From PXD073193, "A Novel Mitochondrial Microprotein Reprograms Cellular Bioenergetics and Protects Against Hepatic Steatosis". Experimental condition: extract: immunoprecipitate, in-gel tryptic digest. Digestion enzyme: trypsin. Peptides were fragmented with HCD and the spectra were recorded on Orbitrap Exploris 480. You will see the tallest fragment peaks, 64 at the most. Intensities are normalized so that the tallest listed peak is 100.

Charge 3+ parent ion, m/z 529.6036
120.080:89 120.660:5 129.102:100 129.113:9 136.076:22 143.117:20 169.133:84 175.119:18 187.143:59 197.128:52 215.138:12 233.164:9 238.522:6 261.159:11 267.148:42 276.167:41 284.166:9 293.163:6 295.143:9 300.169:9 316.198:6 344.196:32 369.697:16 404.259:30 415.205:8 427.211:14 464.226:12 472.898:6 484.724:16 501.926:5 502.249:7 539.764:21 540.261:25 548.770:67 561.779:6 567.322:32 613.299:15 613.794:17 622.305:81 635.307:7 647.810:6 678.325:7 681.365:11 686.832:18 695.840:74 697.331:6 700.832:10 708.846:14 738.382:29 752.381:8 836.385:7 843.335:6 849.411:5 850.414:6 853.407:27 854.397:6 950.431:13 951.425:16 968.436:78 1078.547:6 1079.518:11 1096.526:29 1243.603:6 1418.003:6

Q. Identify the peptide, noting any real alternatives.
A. T(-18.01)IFFKDDGNYKTR - 0.90

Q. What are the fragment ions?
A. {"120.080": "imm(F)", "169.133": "a2", "622.305": "y10^2", "968.436": "y8", "695.840": "y11^2", "548.770": "y9^2", "197.128": "b2", "267.148": "int FF-CO", "276.167": "y2", "567.322": "y4", "344.196": "b3", "404.259": "y3", "1096.526": "y9", "738.382": "y6", "853.407": "y7", "540.261": "y9-NH3^2", "136.076": "imm(Y)", "539.764": "y9-H2O^2", "686.832": "y11-H2O^2", "175.119": "y1", "613.794": "y10-NH3^2", "369.697": "y6^2", "484.724": "y8^2", "613.299": "y10-H2O^2", "427.211": "y7^2", "950.431": "y8-H2O", "464.226": "y11^3", "681.365": "y5", "261.159": "int IF", "295.143": "int FF", "129.113": "imm(R)", "233.164": "int IF-CO", "284.166": "y4^2", "752.381": "y12^2", "415.205": "y10^3", "836.385": "y7-NH3", "647.810": "b11-NH3^2", "316.198": "a3", "1243.603": "y10", "501.926": "y12^3", "849.411": "b7"}